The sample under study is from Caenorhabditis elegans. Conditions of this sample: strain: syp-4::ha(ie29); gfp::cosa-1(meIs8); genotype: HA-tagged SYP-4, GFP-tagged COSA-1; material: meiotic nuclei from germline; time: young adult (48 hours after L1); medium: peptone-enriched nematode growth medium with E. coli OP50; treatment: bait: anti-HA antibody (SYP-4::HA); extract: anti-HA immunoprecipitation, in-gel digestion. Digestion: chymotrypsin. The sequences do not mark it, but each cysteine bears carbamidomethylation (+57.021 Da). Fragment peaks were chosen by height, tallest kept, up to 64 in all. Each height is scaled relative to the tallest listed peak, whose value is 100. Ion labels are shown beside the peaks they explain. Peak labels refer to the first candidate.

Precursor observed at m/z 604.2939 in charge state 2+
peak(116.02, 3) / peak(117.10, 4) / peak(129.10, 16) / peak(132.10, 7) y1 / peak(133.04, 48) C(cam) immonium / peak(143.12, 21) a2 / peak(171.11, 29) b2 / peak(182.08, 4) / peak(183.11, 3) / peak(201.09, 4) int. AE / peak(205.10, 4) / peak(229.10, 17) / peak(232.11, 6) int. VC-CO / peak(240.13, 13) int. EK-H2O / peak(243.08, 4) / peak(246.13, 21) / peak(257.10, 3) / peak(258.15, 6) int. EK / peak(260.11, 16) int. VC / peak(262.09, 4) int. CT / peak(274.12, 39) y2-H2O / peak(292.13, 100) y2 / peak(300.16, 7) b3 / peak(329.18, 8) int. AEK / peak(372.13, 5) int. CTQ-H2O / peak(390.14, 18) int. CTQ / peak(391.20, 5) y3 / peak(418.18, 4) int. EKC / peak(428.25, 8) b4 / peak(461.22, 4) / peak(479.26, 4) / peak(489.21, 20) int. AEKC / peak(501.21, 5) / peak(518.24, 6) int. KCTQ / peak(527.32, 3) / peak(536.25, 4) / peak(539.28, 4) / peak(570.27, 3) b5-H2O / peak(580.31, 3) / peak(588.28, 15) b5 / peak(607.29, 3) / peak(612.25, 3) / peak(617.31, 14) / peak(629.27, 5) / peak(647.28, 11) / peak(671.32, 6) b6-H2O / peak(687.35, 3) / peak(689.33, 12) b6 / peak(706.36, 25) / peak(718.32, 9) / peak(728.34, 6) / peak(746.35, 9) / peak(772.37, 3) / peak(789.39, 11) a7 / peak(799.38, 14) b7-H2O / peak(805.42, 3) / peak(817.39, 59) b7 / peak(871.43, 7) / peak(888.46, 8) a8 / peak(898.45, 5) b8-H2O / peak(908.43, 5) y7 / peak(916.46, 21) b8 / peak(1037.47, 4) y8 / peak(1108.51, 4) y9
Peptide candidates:
1. VAEKCTQVCL (high)
Formula: C49H86N14O17S2; Precursor mass error: -0.4 ppm; Bonds covered: 9 of 9; Species: Caenorhabditis elegans; Order not fixed by the main ion series: none